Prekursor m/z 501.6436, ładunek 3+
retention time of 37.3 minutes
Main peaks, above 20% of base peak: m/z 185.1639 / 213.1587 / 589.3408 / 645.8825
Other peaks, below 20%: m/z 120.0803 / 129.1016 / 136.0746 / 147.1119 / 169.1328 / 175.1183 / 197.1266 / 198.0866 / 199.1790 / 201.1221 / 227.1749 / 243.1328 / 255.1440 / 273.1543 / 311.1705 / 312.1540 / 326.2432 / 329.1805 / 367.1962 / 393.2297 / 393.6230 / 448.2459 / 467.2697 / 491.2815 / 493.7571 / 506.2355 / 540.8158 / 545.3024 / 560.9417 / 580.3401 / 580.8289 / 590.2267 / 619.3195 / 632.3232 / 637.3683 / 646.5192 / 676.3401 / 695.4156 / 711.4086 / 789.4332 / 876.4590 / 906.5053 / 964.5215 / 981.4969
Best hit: IVIPVNRPSIAAPR
Certainty: confident, 99%
Modifications: none | Molecular formula: C68H119N21O17 | Monoisotopic mass: 1501.9093 Da | Share of listed intensity explained: 80% | Backbone bonds with an ion: 7 of 13 | Neutral mass: 1501.909 Da | Residues the ladder does not order: N6-R7, P8-P13
Annotated peaks:
169.1328	internal-PV-CO
175.1183	y1
185.1639	a2
197.1266	internal-PV
201.1221	internal-SI
213.1587	b2
255.1440	y2-NH3
311.1705	internal-PVN
326.2432	b3
393.2297	y11³⁺
467.2697	internal-PVNR
491.2815	y9²⁺
540.8158	y10²⁺
580.3401	y11-H2O²⁺
580.8289	y11-NH3²⁺
589.3408	y11²⁺
637.3683	y12-NH3²⁺
645.8825	y12²⁺
695.4156	y13²⁺
711.4086	y7
964.5215	y9-NH3

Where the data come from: Taxon: Caenorhabditis elegans. Experimental condition: material: embryos; treatment: heat stress (26 °C); extract: GFP-Trap immunoprecipitation. Proteins were subjected to digestion with trypsin. Instrument: Orbitrap Exploris 480 (fragmentation by HCD).